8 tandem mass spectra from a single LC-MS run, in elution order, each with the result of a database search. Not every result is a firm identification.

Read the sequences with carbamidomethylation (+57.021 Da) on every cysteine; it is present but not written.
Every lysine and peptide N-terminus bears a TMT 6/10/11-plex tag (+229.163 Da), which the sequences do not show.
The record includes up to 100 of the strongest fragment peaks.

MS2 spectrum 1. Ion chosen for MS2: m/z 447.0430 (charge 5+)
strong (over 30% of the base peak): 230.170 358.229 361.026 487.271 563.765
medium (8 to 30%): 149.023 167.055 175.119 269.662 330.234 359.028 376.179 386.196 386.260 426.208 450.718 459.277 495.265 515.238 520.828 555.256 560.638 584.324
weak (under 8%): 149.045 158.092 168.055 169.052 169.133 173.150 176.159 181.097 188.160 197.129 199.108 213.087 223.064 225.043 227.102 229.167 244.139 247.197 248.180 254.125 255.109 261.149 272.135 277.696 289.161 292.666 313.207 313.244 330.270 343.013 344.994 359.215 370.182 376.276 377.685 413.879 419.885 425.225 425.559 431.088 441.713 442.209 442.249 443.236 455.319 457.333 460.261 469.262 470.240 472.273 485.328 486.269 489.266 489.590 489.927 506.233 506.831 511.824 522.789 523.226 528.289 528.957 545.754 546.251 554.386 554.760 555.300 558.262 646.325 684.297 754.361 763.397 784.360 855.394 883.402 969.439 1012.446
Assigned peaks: y1 +R = 175.119 | y2 +N = 289.161 | b1 +Q = 358.229 | b2 +E = 487.271 | b3 +P = 584.324 | b5^2 +VK = 520.828 | y1-NH3 = 158.092 | y2-NH3 = 272.135 | y5-CH4SO = 558.262 | b2-H2O = 469.262 | b2-NH3 = 470.240 | b5-H2O^2 = 511.824 | a1 = 330.234 | a2 = 459.277 | parent-H2O^5 = 443.236 | internal-PVK = 554.386 | internal-PEEGRD = 684.297 | tag ion = 230.170
Peptide candidates:
1. QEPVKPEEGRDM(ox)ANR via the M+1 peak [85%]
2. QEPVKP(ox)EEGRDMANR via the M+1 peak [5%]
Localization is not certain.
Calculated monoisotopic mass: 2229.1578 Da | Backbone bonds with an ion: 6 of 14 | Species: Homo sapiens | Residues the ladder does not order: V4-K5, P6-A13

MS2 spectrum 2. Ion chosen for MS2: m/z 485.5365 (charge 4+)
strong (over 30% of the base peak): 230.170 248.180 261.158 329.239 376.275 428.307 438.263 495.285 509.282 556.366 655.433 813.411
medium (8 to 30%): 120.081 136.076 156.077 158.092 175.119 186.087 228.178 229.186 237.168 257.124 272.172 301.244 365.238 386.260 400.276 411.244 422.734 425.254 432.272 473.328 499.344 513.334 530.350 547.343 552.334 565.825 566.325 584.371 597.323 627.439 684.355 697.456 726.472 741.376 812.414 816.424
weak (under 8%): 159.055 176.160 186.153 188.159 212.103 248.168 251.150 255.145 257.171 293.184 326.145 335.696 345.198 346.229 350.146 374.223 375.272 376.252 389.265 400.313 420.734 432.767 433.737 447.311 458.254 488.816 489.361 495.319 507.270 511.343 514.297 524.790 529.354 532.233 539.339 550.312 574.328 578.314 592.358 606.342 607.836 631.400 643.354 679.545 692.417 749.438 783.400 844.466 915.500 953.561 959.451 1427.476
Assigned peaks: y1 +K = 376.275 | y2 +P = 473.328 | y2^2 = 237.168 | y3 +G = 530.350 | y4 +T = 631.400 | b1 +V = 329.239 | b2 +V = 428.307 | b3 +T = 529.354 | b4 +Y = 692.417 | b5 +G = 749.438 | y5-H2O = 726.472 | b3-H2O = 511.343 | a1 = 301.244 | a2 = 400.313 | immonium Y = 136.076 | tag ion = 230.170
Peptide candidates:
1. VVTYGM(ox)ANLLTGPK via the M+1 peak [98%]
Calculated monoisotopic mass: 1937.1062 Da | Backbone bonds with an ion: 9 of 13 | Species: Homo sapiens | Residues the ladder does not order: M6-L10

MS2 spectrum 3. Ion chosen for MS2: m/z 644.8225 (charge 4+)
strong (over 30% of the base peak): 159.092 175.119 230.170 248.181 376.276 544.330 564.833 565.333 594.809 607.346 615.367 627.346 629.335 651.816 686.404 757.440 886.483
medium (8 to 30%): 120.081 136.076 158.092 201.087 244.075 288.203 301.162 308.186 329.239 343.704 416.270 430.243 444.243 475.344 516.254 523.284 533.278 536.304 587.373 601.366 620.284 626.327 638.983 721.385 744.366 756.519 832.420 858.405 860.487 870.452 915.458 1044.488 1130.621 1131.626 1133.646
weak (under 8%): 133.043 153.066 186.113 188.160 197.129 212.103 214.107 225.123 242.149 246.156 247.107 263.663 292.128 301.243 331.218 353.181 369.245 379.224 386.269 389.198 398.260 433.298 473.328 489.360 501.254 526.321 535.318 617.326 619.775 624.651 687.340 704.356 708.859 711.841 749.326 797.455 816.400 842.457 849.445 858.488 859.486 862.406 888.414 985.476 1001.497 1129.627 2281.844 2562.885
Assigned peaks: y1 +K = 376.276 | y2 +C = 536.304 | y3 +A = 607.346 | y4 +N = 721.385 | y5 +Q = 849.445 | b1 +V = 329.239 | b2 +S = 416.270 | b3 +Q = 544.330 | b4 +A = 615.367 | b5 +A = 686.404 | b6 +A = 757.440 | b7 +E = 886.483 | y4-NH3 = 704.356 | y5-NH3 = 832.420 | b2-H2O = 398.260 | b3-H2O = 526.321 | a1 = 301.243 | a4 = 587.373 | a7 = 858.488 | immonium C(cam) = 133.043 | immonium Y = 136.076 | tag ion = 230.170 | a7+i = 859.486 | a7+2i = 860.487
Peptide candidates:
1. VSQAAAELQQYCM(ox)QNACK via the M+2 peak [98%]
Calculated monoisotopic mass: 2573.2442 Da | Backbone bonds with an ion: 12 of 17 | Species: Homo sapiens | Residues the ladder does not order: L8-M13

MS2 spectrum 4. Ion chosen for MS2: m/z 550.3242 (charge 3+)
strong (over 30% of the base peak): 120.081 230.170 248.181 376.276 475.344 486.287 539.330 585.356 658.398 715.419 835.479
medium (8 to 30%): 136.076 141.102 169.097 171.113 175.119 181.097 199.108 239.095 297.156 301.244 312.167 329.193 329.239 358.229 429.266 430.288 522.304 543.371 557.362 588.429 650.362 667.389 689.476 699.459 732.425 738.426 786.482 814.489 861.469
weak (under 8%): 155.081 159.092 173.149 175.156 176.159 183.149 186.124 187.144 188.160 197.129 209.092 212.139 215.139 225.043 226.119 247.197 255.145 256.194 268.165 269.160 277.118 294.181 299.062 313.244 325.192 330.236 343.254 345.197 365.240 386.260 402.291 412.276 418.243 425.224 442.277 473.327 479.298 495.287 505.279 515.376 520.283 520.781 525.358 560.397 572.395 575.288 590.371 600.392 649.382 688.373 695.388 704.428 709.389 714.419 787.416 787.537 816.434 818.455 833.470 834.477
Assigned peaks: y1 +R = 175.119 | y3 +GP = 329.193 | y4 +L = 442.277 | y5 +P = 539.330 | y6 +Q = 667.389 | y7 +A = 738.426 | y8 +P = 835.479 | y8^2 = 418.243 | b1 +V = 329.239 | b2 +T = 430.288 | b3 +L = 543.371 | b4 +N(deam) = 658.398 | b5 +G = 715.419 | b6 +V = 814.489 | y2-NH3 = 255.145 | y3-NH3 = 312.167 | y5-NH3 = 522.304 | y6-NH3 = 650.362 | y8-NH3 = 818.455 | b2-H2O = 412.276 | b3-H2O = 525.358 | a1 = 301.244 | a2 = 402.291 | a3 = 515.376 | internal-VPA = 268.165 | internal-PAQ = 297.156 | tag ion = 230.170
Peptide candidates:
1. VTLN(deam)GVPAQPLGPR [99%]
Calculated monoisotopic mass: 1647.9511 Da | Error: -0.2 ppm | Backbone bonds with an ion: 12 of 13 | Species: Homo sapiens | Residues the ladder does not order: G12-P13

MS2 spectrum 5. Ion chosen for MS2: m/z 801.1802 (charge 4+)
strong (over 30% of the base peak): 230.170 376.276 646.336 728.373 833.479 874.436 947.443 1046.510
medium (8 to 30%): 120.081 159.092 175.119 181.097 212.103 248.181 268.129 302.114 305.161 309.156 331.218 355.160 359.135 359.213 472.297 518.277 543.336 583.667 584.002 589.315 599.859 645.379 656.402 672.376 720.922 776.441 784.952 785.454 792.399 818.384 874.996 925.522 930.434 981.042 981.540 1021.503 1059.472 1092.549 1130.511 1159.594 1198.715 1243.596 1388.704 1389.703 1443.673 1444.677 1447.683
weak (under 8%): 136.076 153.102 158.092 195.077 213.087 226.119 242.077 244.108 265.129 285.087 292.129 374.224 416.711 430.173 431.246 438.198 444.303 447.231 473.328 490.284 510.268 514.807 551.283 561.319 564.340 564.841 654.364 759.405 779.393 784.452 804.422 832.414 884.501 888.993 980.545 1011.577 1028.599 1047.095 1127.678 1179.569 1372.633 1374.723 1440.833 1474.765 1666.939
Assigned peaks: y1 +K = 376.276 | y4 +PGD = 645.379 | y7 +NLR = 1028.599 | y7^2 = 514.807 | y8 +V = 1127.678 | y8^2 = 564.340 | y9 +A = 1198.715 | y9^2 = 599.859 | y10^2 +I = 656.402 | y11 +E = 1440.833 | y11^2 = 720.922 | y12^2 +Q = 784.952 | y13^2 +P = 833.479 | b2 +GS = 374.224 | b3 +G = 431.246 | b4 +S = 518.277 | b5 +A = 589.315 | b6 +G = 646.336 | b7 +W = 832.414 | b8 +D = 947.443 | b9 +V = 1046.510 | b10 +I = 1159.594 | y5-NH3 = 784.452 | y7-NH3 = 1011.577 | y12-NH3^2 = 776.441 | y14-H2O^2 = 874.996 | a4 = 490.284 | a5 = 561.319 | a7 = 804.422 | internal-PQE = 355.160 | internal-GWD = 359.135 | internal-AGWD = 430.173 | immonium W = 159.092 | tag ion = 230.170 | y8^2+i = 564.841 | y12^2+i = 785.454
Peptide candidates:
1. GSGSAGWDVIQM(ox)TPQEIAVNLRPGDK via the M+1 peak [90%]
Calculated monoisotopic mass: 3199.6701 Da | Backbone bonds with an ion: 18 of 25 | Species: Homo sapiens | Residues the ladder does not order: G1-S2, Q11-T13, N20-R22, P23-D25

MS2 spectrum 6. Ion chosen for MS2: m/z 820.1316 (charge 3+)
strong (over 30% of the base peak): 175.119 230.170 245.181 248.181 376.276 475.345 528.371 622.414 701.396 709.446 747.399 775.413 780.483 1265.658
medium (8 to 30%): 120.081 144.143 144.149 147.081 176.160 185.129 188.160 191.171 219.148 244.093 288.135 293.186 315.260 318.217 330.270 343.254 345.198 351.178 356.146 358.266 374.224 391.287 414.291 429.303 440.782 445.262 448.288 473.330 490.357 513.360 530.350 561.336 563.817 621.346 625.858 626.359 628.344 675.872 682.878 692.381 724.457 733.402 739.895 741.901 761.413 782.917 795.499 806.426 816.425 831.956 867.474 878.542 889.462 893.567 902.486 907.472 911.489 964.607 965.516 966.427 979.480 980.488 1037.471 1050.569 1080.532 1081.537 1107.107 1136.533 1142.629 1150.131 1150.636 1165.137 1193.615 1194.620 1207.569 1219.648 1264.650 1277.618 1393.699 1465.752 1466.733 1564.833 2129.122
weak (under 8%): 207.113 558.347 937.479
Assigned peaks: y1 +K = 376.276 | y2 +V = 475.345 | y3 +F = 622.414 | y4 +S = 709.446 | y5 +A = 780.483 | y6 +I = 893.567 | y7 +A = 964.607 | b1 +I = 343.254 | b2 +A = 414.291 | b3 +V = 513.360 | b6^2 +PRN = 440.782 | y1-H2O = 358.266 | a1 = 315.260 | immonium F = 120.081 | tag ion = 230.170
Peptide candidates:
1. IAVPRNP(ox)EENEAIASFVK [55%]
2. IAVP(ox)RNPEENEAIASFVK [15%]
3. anything else [30%]
Localization is not certain.

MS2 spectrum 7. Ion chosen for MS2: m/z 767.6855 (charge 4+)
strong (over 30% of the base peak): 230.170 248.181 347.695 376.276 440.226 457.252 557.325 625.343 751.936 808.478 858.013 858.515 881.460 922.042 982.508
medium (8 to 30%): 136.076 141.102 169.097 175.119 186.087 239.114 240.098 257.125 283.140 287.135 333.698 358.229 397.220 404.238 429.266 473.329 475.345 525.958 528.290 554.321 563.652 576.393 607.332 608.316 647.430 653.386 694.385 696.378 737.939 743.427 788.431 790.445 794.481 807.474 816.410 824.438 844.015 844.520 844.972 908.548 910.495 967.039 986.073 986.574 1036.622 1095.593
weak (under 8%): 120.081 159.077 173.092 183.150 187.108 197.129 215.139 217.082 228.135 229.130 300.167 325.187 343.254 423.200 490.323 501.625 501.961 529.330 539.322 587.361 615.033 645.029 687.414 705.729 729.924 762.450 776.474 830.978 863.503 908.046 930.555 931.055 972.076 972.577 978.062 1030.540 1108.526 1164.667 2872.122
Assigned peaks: y1 +R = 175.119 | y4 +PGQ = 457.252 | y4^2 = 229.130 | y5 +A = 528.290 | y6 +P = 625.343 | y7 +A = 696.378 | y8 +Q = 824.438 | y9 +G = 881.460 | y10 +T = 982.508 | y11 +L = 1095.593 | b1 +Q = 358.229 | b2 +A = 429.266 | b3 +Q = 557.325 | b4 +H = 694.385 | b4^2 = 347.695 | b5 +L = 807.474 | b5^2 = 404.238 | b8^2 +PLR = 587.361 | b10^2 +VT = 687.414 | b11^2 +E = 751.936 | b11^3 = 501.625 | b12^2 +L = 808.478 | b12^3 = 539.322 | b13^2 +V = 858.013 | b14^2 +Q = 922.042 | b14^3 = 615.033 | b15^2 +Q = 986.073 | y4-NH3 = 440.226 | y6-NH3 = 608.316 | b5-NH3 = 790.445 | b11-NH3^2 = 743.427 | a3 = 529.330 | internal-AP-CO = 141.102 | internal-TG = 159.077 | internal-AP = 169.097 | internal-GQ = 186.087 | internal-LT-H2O = 197.129 | internal-LT = 215.139 | internal-VQ = 228.135 | internal-QQ = 257.125 | internal-PGQ = 283.140 | internal-TGQ = 287.135 | tag ion = 230.170 | b11^3+i = 501.961 | b13^2+i = 858.515 | b15^2+i = 986.574
Peptide candidates:
1. QAQHLPLRVTELVQQLTGQAPAPGQR via the M+2 peak [99%]
Calculated monoisotopic mass: 3064.7097 Da | Backbone bonds with an ion: 20 of 25 | Species: Homo sapiens | Residues the ladder does not order: P6-R8, V9-T10, P23-Q25

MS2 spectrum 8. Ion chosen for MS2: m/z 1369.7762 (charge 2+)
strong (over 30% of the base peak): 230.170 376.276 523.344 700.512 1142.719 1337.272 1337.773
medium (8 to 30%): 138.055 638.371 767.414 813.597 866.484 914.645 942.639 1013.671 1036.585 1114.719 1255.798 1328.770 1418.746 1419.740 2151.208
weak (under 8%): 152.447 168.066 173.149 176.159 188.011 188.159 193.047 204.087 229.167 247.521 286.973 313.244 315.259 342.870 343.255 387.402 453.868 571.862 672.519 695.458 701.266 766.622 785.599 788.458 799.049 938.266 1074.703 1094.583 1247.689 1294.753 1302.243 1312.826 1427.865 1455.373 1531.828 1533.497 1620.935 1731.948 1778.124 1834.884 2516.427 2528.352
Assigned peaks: y1 +K = 376.276 | y2 +F = 523.344 | y3 +D = 638.371 | y4 +E = 767.414 | y5 +V = 866.484 | y7 +GL = 1036.585 | b1 +L = 343.255 | b2 +K = 700.512 | b3 +L = 813.597 | b4 +E = 942.639 | b5 +A = 1013.671 | b6 +E = 1142.719 | b7 +L = 1255.798 | b8 +G = 1312.826 | y9-CH4SO = 1247.689 | y11-CH4SO = 1418.746 | y12-CH4SO = 1531.828 | b16-CH4SO = 2151.208 | a1 = 315.259 | a2 = 672.519 | a3 = 785.599 | a4 = 914.645 | a6 = 1114.719 | parent-CH4SO^2 = 1337.272 | tag ion = 230.170 | parent-CH4SO^2+i = 1337.773 | y11-CH4SO+i = 1419.740
Peptide candidates:
1. LKLEAELGNM(ox)QGLVEDFK via the M+1 peak [95%]
Calculated monoisotopic mass: 2736.5340 Da | Backbone bonds with an ion: 14 of 17 | Species: Homo sapiens | Residues the ladder does not order: N9-Q11, G12-L13

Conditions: The sample under study is from Homo sapiens. Sample details: material: lung tissue; clinical group: never-smoker lung adenocarcinoma without EGFR or ALK alteration; extract: tryptic peptides, high-pH reversed-phase fraction, global proteome; fraction: 2. The protease used was trypsin. MS2 spectra: HCD, acquired on Q Exactive.